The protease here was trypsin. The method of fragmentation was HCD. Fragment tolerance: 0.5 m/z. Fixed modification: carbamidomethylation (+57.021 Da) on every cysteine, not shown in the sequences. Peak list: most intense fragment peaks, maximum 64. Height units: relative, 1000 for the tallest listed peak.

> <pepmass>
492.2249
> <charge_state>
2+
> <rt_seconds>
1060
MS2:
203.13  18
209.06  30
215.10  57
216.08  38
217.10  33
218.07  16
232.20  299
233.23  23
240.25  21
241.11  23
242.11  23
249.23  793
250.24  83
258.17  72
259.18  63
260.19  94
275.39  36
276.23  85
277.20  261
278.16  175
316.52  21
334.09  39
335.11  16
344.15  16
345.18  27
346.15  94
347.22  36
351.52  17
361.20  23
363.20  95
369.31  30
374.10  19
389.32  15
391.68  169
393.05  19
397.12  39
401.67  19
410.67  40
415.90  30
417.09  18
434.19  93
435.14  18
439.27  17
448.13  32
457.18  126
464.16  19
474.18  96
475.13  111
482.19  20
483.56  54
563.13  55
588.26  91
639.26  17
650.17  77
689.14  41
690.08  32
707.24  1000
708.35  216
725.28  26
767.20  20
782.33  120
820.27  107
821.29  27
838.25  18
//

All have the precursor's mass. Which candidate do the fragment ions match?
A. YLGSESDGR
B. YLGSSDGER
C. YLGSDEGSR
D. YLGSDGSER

YLGSESDGR, listed as A. b and y ions matched in the spectrum: 11 for A, 8 for B, 8 for C and 9 for D.

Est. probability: 99%
Peak annotations: 707.24 = y(7); 249.23 = a(2); 232.20 = y(2); 277.20 = b(2); 708.35 = y(7) iso1; 820.27 = y(8); 434.19 = y(4); 650.17 = y(6); 215.10 = y(2)-17; 563.13 = y(5); 410.67 = y(8)^2+; 334.09 = b(3); 821.29 = y(8) iso1; 435.14 = y(4) iso1